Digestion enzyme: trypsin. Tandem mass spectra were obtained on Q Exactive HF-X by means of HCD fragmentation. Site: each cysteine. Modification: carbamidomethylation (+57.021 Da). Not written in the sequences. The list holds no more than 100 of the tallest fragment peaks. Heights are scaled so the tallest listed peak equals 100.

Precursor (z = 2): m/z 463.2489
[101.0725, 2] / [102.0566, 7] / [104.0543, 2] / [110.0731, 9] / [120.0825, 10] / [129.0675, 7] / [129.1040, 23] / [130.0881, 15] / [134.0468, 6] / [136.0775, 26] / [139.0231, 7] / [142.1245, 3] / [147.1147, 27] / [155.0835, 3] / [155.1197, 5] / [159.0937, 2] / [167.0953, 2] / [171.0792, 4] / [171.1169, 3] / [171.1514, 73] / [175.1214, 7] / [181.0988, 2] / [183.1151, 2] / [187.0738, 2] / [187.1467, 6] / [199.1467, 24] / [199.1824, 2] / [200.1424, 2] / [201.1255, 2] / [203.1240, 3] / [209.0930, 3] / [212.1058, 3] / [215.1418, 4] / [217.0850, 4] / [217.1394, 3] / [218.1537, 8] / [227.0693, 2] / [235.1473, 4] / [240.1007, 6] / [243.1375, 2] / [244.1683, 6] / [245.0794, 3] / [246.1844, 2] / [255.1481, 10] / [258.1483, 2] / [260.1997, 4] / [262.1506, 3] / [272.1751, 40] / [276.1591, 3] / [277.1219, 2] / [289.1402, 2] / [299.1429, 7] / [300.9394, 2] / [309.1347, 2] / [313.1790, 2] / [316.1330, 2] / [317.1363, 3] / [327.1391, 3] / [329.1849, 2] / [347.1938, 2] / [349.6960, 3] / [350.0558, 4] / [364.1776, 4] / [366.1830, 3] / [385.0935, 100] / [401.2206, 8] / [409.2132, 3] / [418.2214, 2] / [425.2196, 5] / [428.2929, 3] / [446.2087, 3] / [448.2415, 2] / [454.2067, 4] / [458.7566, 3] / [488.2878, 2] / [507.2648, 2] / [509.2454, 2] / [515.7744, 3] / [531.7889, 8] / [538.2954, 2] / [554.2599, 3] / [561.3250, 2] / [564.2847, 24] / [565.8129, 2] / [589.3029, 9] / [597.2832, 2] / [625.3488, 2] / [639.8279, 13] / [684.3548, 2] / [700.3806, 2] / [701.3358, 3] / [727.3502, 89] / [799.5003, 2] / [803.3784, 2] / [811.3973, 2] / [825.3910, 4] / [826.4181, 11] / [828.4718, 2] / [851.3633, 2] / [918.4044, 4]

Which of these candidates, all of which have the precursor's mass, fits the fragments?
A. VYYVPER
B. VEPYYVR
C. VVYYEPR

C
Matched b and y ions: 3 for A, 2 for B and 8 for C.

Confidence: confident
Marked peaks:
102.0566 → imm E
136.0775 → imm Y
171.1514 → a2+
175.1214 → y1+
199.1467 → b2+
255.1481 → y2-NH3+
272.1751 → y2+
299.1429 → int. YY-CO
327.1391 → int. YY
364.1776 → y5++
401.2206 → y3+
507.2648 → b4-H2O+
564.2847 → y4+
727.3502 → y5+
826.4181 → y6+